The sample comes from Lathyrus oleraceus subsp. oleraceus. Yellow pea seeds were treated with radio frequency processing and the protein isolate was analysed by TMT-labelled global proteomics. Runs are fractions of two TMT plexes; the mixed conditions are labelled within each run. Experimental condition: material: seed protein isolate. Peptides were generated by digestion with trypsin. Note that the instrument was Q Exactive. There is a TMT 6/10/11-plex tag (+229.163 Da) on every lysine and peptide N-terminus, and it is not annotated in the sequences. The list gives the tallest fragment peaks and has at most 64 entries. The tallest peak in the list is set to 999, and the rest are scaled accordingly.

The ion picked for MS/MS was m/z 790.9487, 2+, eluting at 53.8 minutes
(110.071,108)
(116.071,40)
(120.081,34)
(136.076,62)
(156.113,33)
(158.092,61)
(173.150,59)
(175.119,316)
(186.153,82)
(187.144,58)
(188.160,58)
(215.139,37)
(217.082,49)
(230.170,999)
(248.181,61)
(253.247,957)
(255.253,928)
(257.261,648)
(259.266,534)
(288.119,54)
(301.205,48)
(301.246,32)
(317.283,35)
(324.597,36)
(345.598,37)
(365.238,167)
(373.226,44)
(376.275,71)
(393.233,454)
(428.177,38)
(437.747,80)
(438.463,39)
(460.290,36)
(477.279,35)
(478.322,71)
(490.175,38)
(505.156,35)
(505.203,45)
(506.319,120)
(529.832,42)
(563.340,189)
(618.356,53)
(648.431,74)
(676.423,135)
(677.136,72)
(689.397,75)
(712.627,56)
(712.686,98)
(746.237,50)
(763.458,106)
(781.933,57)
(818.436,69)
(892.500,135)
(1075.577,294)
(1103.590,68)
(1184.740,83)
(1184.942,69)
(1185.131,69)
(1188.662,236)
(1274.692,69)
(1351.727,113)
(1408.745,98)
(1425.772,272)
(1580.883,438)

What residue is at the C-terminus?
The residue is arginine (R).

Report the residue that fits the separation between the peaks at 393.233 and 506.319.
Difference 113.086, in line with leucine or isoleucine (L/I) (residue mass 113.084).

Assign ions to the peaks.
{"y_1": 175.119, "y_4": 460.290, "y_6": 618.356, "y_7": 689.397, "y_8": 818.436, "y_11": 1075.577, "y_12": 1188.662, "b_1": 393.233, "b_2": 506.319, "b_3": 563.340, "b_4": 676.423, "b_5": 763.458, "b_6": 892.500, "y_1-NH3": 158.092, "b_9-H2O": 1103.590, "a_1": 365.238, "a_2": 478.322, "a_4": 648.431, "prec": 1580.883, "int(SEA)": 288.119, "imm(Y)": 136.076, "tag ion": 230.170}

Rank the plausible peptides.
YIGLSEASAATIR
Reliability: 99%

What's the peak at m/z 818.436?
The signal at m/z 818.436 corresponds to y_8, namely the last 8 residues (EASAATIR), charge 1+.

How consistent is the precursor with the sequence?
Taking 790.9459 as the calculated m/z, the error equals +3.5 ppm.

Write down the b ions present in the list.
b1, b2, b3, b4, b5 and b6.

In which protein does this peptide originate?
fructokinase (KIW84_058040, A0A9D4X3X4, Pisum sativum), residues 453 to 465; the same sequence is also encoded elsewhere (other genes: 3).